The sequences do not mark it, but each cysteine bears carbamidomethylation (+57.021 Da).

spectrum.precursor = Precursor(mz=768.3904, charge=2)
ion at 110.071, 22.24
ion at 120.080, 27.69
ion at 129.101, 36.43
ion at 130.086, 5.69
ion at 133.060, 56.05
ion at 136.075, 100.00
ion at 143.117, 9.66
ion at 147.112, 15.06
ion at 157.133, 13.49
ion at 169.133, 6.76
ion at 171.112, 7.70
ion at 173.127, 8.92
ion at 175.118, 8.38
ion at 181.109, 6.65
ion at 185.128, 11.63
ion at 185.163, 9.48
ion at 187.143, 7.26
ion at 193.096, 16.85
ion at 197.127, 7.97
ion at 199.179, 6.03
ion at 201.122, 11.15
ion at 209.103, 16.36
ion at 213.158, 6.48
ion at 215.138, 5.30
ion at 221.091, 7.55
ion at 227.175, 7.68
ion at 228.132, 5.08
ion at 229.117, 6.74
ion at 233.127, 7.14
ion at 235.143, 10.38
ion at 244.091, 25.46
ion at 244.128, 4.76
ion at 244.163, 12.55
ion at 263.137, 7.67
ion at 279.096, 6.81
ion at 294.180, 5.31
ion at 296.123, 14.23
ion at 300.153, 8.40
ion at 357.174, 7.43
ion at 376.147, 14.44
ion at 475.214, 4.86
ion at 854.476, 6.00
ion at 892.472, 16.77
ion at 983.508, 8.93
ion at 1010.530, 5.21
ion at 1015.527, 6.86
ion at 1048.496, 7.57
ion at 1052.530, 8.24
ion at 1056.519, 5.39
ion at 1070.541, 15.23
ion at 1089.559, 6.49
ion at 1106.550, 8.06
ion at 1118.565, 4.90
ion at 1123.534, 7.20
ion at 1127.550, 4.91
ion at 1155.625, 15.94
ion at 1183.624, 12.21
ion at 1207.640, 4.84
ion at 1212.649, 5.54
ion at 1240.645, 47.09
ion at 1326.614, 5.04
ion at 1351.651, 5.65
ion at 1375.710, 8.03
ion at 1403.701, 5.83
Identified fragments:
133.060  y(1)
136.075  immonium Y
143.117  internal IG-CO
157.133  a(2)
171.112  internal IG
173.127  internal SL-CO
185.128  b(2)
193.096  internal GY-CO
201.122  internal SL
221.091  internal GY
229.117  internal DI
279.096  y(2)-NH3
296.123  y(2)
300.153  b(3)
357.174  internal ADIG
854.476  b(8)
983.508  b(9)
1048.496  y(9)-H2O
1052.530  b(10)-H2O
1070.541  b(10)
1123.534  y(10)
1155.625  a(11)
1183.624  b(11)
1212.649  a(12)
1240.645  b(12)
1351.651  y(12)
1375.710  a(13)
1403.701  b(13)
Proposed peptides:
1. LADIGRVEESLGYN (0.99)
Modifications: none; Precursor mass error: +2.3 ppm; Intensity explained: 55%; Backbone bonds with an ion: 9 of 13; Measured neutral mass: 1534.766 Da

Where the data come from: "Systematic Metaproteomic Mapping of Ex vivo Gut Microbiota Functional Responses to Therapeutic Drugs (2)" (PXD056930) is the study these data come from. Experimental condition: organism: human gut metagenome; material: feces (ex vivo cultured gut microbiota). Protease used: trypsin. Acquisition: HCD on Orbitrap Exploris 480.